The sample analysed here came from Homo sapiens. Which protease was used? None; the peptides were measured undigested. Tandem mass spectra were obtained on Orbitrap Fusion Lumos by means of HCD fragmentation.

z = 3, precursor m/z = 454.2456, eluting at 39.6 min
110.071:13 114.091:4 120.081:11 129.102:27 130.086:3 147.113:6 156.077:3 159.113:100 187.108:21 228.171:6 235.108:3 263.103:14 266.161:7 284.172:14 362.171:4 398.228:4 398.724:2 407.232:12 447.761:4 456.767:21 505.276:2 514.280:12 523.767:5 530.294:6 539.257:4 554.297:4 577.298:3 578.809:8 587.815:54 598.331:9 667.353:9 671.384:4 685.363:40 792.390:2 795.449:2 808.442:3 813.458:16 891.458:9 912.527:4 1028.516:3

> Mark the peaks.
147.113 y1 +K | 284.172 y2 +H | 598.331 y6 | 685.363 y7 +S | 813.458 y8 +K | 407.232 y8^2 | 912.527 y9 +V | 456.767 y9^2 | 514.280 y10^2 +D | 587.815 y11^2 +F | 187.108 b2 +SV | 129.102 y1-18 | 130.086 y1-17 | 266.161 y2-18 | 667.353 y7-18 | 795.449 y8-18 | 398.228 y8-18^2 | 398.724 y8-17^2 | 447.761 y9-18^2 | 505.276 y10-18^2 | 578.809 y11-18^2 | 159.113 a2 | 228.171 internal VK | 235.108 internal FD-28 | 263.103 internal FD | 362.171 internal VFD | 110.071 immonium H | 120.081 immonium F

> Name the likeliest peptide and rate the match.
SVFDVKSGSAVHK (99%)

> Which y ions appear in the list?
y1, y2, y6, y7, y8, y9, y10 and y11.

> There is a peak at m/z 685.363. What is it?
m/z 685.363 corresponds to y7, i.e. the last 7 residues (SGSAVHK), charge 1+.